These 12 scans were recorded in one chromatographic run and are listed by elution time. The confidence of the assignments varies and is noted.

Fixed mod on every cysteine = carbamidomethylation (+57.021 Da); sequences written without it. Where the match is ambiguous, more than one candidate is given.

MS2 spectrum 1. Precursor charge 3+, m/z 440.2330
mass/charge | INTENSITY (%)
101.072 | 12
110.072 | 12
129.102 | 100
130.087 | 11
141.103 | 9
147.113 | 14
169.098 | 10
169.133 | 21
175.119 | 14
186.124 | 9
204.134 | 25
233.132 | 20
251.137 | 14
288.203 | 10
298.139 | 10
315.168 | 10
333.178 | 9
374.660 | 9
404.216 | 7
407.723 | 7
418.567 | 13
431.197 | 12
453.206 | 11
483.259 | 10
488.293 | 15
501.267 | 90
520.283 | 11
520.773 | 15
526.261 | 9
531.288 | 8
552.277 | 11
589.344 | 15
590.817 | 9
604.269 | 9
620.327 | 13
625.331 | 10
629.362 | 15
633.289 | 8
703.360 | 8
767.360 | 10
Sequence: M[+15.9949]LQSNVKPAEGK via the M+1 peak, 99%
Formula: C55H96N16O19S
From protein: Putative Myo-inositol-1-phosphate synthase (PBR_0468, D8DUI8)
Organism: Segatella baroniae
Explained peaks: 101.072 = imm. Q; 129.102 = y(1)-H2O; 130.087 = y(1)-NH3; 147.113 = y(1); 186.124 = y(2)-H2O; 204.134 = y(2); 233.132 = a(2); 251.137 = y(5)²⁺; 298.139 = int(PAE); 315.168 = y(3)-H2O; 333.178 = y(3); 404.216 = y(4); 418.567 = p-CH4SO³⁺; 483.259 = y(5)-H2O; 501.267 = y(5); 520.283 = y(10)-H2O²⁺; 520.773 = y(10)-NH3²⁺; 526.261 = b(5)-CH4SO; 625.331 = b(6)-CH4SO; 629.362 = y(6)

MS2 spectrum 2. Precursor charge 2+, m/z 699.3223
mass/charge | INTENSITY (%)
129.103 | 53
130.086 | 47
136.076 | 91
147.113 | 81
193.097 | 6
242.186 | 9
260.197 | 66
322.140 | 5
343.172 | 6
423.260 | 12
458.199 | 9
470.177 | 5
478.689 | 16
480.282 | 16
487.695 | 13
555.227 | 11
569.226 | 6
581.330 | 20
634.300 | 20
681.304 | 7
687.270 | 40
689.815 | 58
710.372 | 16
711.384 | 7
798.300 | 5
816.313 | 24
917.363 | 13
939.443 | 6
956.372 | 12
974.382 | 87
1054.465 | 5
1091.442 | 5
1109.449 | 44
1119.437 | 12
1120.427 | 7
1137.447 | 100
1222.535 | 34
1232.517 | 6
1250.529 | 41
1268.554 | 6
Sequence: EGRDNDETGYLK via the M+1 peak, 99%
Formula: C57H89N17O24
From protein: TPR domain protein (PBR_1107, D8E017)
Organism: Segatella baroniae
Explained peaks: 129.103 = y(1)-H2O; 130.086 = y(1)-NH3; 136.076 = imm. Y; 147.113 = y(1); 242.186 = y(2)-H2O; 260.197 = y(2); 322.140 = int(TGY); 343.172 = b(3); 423.260 = y(3); 458.199 = b(4); 478.689 = b(9)-H2O²⁺; 480.282 = y(4); 487.695 = b(9)²⁺; 569.226 = b(10)²⁺; 581.330 = y(5); 634.300 = y(11)²⁺; 687.270 = b(6); 689.815 = p-H2O²⁺; 710.372 = y(6); 798.300 = b(7)-H2O; 816.313 = b(7); 917.363 = b(8); 939.443 = y(8); 956.372 = b(9)-H2O; 974.382 = b(9); 1054.465 = y(9); 1109.449 = a(10); 1119.437 = b(10)-H2O; 1120.427 = b(10)-NH3; 1137.447 = b(10); 1222.535 = a(11); 1232.517 = b(11)-H2O; 1250.529 = b(11)

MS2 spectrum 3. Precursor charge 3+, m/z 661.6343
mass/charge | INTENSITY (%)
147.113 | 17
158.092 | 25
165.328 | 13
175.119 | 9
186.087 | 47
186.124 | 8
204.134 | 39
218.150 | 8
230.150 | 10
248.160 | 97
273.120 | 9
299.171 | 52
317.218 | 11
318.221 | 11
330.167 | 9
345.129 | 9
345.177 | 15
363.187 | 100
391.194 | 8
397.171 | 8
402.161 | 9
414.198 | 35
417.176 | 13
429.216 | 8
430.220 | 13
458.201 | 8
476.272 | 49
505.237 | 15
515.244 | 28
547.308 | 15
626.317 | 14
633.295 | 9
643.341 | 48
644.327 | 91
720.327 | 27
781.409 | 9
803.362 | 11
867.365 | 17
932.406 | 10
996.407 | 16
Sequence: ASNAGGVATSGLEM[+15.9949]SQNSER via the M+1 peak, 90%
Formula: C76H128N26O34S
From protein: Glutamate dehydrogenase (PBR_2093, D8DY57)
Organism: Segatella baroniae
Explained peaks: 158.092 = y(1)-NH3; 175.119 = y(1); 273.120 = b(3); 391.194 = y(3); 458.201 = b(6); 505.237 = y(4); 633.295 = y(5); 720.327 = y(6); 803.362 = y(7)-CH4SO; 867.365 = y(7); 932.406 = y(8)-CH4SO; 996.407 = y(8)

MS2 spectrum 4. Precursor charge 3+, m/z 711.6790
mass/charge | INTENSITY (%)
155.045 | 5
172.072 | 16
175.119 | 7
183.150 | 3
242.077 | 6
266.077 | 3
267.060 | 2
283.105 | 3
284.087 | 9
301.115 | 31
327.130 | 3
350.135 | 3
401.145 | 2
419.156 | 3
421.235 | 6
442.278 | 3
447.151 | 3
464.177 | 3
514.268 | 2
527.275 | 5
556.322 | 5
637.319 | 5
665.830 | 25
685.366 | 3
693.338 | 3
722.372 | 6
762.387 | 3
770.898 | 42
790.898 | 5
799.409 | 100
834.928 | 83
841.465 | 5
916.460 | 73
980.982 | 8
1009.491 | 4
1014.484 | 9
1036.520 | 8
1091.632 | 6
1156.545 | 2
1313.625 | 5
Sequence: NGEYAGPIGGYPDRENPVAR via the M+1 peak, 99%
Formula: C92H138N28O31
From protein: TonB-dependent outer membrane receptor (PBR_2400, D8DUK7)
Organism: Segatella baroniae
Explained peaks: 155.045 = b(2)-NH3; 172.072 = b(2); 175.119 = y(1); 283.105 = b(3)-H2O; 284.087 = b(3)-NH3; 301.115 = b(3); 350.135 = int(GEY); 421.235 = y(7)²⁺; 442.278 = y(4); 447.151 = b(4)-NH3; 464.177 = b(4); 527.275 = y(9)²⁺; 556.322 = y(5); 637.319 = y(11)²⁺; 665.830 = y(12)²⁺; 685.366 = y(6); 722.372 = y(13)²⁺; 762.387 = y(14)-NH3²⁺; 770.898 = y(14)²⁺; 790.898 = y(15)-NH3²⁺; 799.409 = y(15)²⁺; 834.928 = y(16)²⁺; 841.465 = y(7); 916.460 = y(17)²⁺; 980.982 = y(18)²⁺; 1009.491 = y(19)²⁺; 1036.520 = y(9)-NH3; 1313.625 = y(12)-NH3

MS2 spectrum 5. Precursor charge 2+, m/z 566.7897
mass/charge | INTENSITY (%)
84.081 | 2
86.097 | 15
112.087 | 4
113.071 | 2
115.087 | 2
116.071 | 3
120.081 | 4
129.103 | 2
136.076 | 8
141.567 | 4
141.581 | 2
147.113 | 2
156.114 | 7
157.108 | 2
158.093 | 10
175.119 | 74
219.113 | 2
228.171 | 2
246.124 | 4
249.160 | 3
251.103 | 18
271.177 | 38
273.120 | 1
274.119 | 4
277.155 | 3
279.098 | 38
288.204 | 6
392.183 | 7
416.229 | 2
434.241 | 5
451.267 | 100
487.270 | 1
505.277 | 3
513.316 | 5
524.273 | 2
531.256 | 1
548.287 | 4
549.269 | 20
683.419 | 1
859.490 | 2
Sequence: YGNN[+0.9840]GLPQLR, 30%; alternatively YGN[+0.9840]NGLPQLR, 5%
Explained peaks, taking the likeliest candidate: 86.097 = imm. L/I; 112.087 = imm. R-NH3; 136.076 = imm. Y; 157.108 = y(1)-H2O; 158.093 = y(1)-NH3; 175.119 = y(1); 271.177 = y(2)-NH3; 288.204 = y(2); 513.316 = y(4); 683.419 = y(6)

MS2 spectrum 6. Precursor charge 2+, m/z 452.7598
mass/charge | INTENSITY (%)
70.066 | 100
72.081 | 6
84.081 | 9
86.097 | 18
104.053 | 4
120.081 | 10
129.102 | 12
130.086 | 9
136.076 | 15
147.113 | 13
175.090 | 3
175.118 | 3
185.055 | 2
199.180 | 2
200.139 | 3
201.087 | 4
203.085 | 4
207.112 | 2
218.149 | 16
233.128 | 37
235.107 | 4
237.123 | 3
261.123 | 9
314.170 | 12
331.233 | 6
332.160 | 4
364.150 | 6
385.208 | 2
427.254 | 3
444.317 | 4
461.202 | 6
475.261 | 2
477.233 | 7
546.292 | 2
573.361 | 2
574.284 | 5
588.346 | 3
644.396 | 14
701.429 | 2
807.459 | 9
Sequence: PYAELIAK, 99%
Formula: C43H69N9O12
From protein: Type IV secretion system putative lipoprotein virB7 (PBR_0329, D8DXY0)
Organism: Segatella baroniae
Explained peaks: 70.066 = imm. P; 84.081 = imm. K-NH3; 86.097 = imm. L/I; 129.102 = y(1)-H2O; 130.086 = y(1)-NH3; 136.076 = imm. Y; 147.113 = y(1); 200.139 = y(2)-H2O; 201.087 = int(AE); 207.112 = int(YA-CO); 218.149 = y(2); 233.128 = a(2); 235.107 = int(YA); 261.123 = b(2); 314.170 = int(AEL); 331.233 = y(3); 332.160 = b(3); 364.150 = int(YAE); 427.254 = int(AELI); 444.317 = y(4); 461.202 = b(4); 477.233 = int(YAEL); 546.292 = a(5); 573.361 = y(5); 574.284 = b(5); 644.396 = y(6); 807.459 = y(7)

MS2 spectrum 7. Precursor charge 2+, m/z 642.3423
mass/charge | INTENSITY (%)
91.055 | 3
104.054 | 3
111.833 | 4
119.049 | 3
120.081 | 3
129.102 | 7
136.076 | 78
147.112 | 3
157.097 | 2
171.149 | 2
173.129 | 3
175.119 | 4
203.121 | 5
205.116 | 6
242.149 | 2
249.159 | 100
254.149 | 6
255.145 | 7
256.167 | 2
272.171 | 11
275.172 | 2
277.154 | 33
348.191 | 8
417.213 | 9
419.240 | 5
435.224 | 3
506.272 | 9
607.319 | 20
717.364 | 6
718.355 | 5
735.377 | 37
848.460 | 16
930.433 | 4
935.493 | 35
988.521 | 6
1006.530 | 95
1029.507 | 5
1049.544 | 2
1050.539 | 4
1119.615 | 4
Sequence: YIASIQTSFPR via the M+1 peak, 99%
Formula: C59H91N15O17
From protein: RagB/SusD domain protein (PBR_0731, D8DT52)
Organism: Segatella baroniae
Explained peaks: 120.081 = imm. F; 136.076 = imm. Y; 175.119 = y(1); 242.149 = int(IQ); 249.159 = a(2); 255.145 = y(2)-NH3; 272.171 = y(2); 277.154 = b(2); 348.191 = b(3); 417.213 = b(4)-H2O; 419.240 = y(3); 435.224 = b(4); 506.272 = y(4); 607.319 = y(5); 717.364 = y(6)-H2O; 718.355 = y(6)-NH3; 735.377 = y(6); 848.460 = y(7); 935.493 = y(8); 988.521 = y(9)-H2O; 1006.530 = y(9); 1119.615 = y(10)

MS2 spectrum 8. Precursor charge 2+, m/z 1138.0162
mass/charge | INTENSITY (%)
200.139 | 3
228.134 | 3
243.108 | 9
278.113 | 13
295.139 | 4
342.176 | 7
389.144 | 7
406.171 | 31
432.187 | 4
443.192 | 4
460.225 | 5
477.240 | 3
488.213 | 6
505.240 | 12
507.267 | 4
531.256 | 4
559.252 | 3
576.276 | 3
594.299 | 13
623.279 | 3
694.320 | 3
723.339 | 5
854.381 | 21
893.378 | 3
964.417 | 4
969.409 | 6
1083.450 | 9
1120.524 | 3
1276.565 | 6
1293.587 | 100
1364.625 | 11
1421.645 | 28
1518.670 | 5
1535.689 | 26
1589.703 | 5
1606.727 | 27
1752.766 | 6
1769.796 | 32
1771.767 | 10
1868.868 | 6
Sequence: YNQVYANGAPLNDMESGQFR via the M+1 peak, 99%
Formula: C98H144N28O33S
From protein: Uncharacterized protein (PBR_1849, D8DUU6)
Organism: Segatella baroniae
Explained peaks: 200.139 = int(QV-CO); 228.134 = int(QV); 243.108 = int(NQ); 278.113 = b(2); 342.176 = int(NQV); 389.144 = b(3)-NH3; 406.171 = b(3); 488.213 = b(4)-NH3; 505.240 = b(4); 507.267 = y(4); 594.299 = y(5); 723.339 = y(6); 854.381 = y(7); 893.378 = b(8)-NH3; 964.417 = b(9)-NH3; 969.409 = y(8); 1083.450 = y(9); 1276.565 = y(11)-NH3; 1293.587 = y(11); 1364.625 = y(12); 1421.645 = y(13); 1518.670 = y(14)-NH3; 1535.689 = y(14); 1589.703 = y(15)-NH3; 1606.727 = y(15); 1752.766 = y(16)-NH3; 1769.796 = y(16); 1868.868 = y(17)

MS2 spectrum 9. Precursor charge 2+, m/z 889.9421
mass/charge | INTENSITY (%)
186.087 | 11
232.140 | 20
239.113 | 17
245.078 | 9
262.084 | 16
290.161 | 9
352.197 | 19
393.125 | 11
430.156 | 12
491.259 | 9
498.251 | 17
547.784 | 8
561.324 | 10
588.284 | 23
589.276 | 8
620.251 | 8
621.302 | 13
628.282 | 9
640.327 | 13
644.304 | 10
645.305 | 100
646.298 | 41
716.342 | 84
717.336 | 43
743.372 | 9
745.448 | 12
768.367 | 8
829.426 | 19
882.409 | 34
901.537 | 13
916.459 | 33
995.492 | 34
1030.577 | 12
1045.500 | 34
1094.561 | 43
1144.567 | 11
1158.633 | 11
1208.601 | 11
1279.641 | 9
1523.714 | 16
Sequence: M[+15.9949]NMNLQEGVALATELK via the M+1 peak, 80%; alternatively MNM[+15.9949]NLQEGVALATELK via the M+1 peak, 10%
From protein: Triosephosphate isomerase (tpiA_2, D8DVS6)
Organism: Segatella baroniae
Explained peaks, taking the likeliest candidate: 262.084 = b(2); 393.125 = b(3); 561.324 = y(5); 620.251 = b(5); 745.448 = y(7); 901.537 = y(9); 1030.577 = y(10); 1158.633 = y(11)

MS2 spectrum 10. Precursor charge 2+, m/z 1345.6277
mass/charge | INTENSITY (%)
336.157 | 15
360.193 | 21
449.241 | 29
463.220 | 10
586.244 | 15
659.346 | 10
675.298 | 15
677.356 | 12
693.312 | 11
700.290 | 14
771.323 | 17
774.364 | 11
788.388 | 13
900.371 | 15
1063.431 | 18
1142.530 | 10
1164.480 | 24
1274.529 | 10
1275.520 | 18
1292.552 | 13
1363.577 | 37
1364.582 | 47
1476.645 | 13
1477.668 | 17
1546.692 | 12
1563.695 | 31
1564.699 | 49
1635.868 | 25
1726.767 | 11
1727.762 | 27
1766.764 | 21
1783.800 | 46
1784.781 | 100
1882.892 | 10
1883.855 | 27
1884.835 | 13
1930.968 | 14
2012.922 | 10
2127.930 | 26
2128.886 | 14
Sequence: LTYALDEVGYSIAQTYEANHTEEA via the M+2 peak, 99%
Formula: C118H174N28O44
From protein: MotA/TolQ/ExbB proton channel family protein (PBR_1102, D8E012)
Organism: Segatella baroniae
Explained peaks: 336.157 = int(TYA); 360.193 = b(3)-H2O; 449.241 = b(4); 463.220 = int(YALD); 586.244 = y(5); 659.346 = b(6)-H2O; 677.356 = b(6); 700.290 = y(6); 771.323 = y(7); 788.388 = b(7)-H2O; 900.371 = y(8); 1063.431 = y(9); 1164.480 = y(10); 1274.529 = y(11)-H2O; 1275.520 = y(11)-NH3; 1292.552 = y(11); 1363.577 = y(12); 1364.582 = y(12) iso1; 1476.645 = y(13); 1546.692 = y(14)-NH3; 1563.695 = y(14); 1564.699 = y(14) iso1; 1726.767 = y(15); 1727.762 = y(15) iso1; 1766.764 = y(16)-NH3; 1783.800 = y(16)

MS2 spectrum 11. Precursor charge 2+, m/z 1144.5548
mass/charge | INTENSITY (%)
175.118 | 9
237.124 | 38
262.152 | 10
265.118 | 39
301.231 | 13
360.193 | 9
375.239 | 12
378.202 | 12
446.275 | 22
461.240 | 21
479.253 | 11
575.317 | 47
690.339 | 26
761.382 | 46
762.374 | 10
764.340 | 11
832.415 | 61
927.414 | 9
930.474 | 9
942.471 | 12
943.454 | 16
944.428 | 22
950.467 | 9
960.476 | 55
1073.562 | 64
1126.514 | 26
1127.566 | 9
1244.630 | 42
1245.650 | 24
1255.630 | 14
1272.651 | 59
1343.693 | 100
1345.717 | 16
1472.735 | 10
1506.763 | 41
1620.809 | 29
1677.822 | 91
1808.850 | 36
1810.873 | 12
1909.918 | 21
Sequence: TYLTMGNYAQALQAADEALSR via the M+1 peak, 99%
Formula: C98H155N27O34S
From protein: Tetratricopeptide repeat domain protein (PBR_1066, D8DUP6)
Organism: Segatella baroniae
Explained peaks: 175.118 = y(1); 237.124 = a(2); 262.152 = y(2); 265.118 = b(2); 360.193 = b(3)-H2O; 375.239 = y(3); 378.202 = b(3); 446.275 = y(4); 461.240 = b(4)-H2O; 479.253 = b(4); 575.317 = y(5); 690.339 = y(6); 761.382 = y(7); 764.340 = b(7)-NH3; 832.415 = y(8); 942.471 = y(9)-H2O; 943.454 = y(9)-NH3; 944.428 = b(8); 960.476 = y(9); 1073.562 = y(10); 1127.566 = y(11)-NH3; 1255.630 = y(12)-NH3; 1272.651 = y(12); 1343.693 = y(13); 1506.763 = y(14); 1620.809 = y(15); 1677.822 = y(16); 1808.850 = y(17); 1909.918 = y(18)

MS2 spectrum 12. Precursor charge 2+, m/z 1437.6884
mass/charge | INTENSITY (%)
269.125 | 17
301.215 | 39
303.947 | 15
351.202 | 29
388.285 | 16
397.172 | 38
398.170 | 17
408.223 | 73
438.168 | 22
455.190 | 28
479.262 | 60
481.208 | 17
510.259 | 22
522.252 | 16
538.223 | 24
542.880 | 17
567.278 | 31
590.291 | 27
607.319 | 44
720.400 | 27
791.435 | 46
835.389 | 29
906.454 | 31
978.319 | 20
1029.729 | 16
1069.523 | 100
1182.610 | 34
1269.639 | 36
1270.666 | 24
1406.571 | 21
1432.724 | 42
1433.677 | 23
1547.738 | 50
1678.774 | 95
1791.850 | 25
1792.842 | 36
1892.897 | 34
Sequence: QLDGLGPNGETIMDYSIYDAIQAGFGK via the M+1 peak, 90%
Formula: C127H193N31O43S
From protein: Uncharacterized protein (PBR_2836, D8DT83)
Organism: Segatella baroniae
Explained peaks: 269.125 = int(GPN); 351.202 = y(3); 397.172 = b(4)-NH3; 408.223 = y(4); 479.262 = y(5); 510.259 = b(5)-NH3; 567.278 = b(6)-NH3; 590.291 = y(6)-NH3; 607.319 = y(6); 720.400 = y(7); 791.435 = y(8); 835.389 = b(9)-NH3; 906.454 = y(9); 1069.523 = y(10); 1182.610 = y(11); 1269.639 = y(12); 1432.724 = y(13); 1547.738 = y(14); 1678.774 = y(15); 1791.850 = y(16); 1792.842 = y(16) iso1; 1892.897 = y(17)

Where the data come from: Sample from Segatella baroniae B14. Sample conditions: strain: B14; material: cells; medium: M2-B. The protease used was trypsin. Fragment spectra were generated by HCD and measured on Q Exactive HF.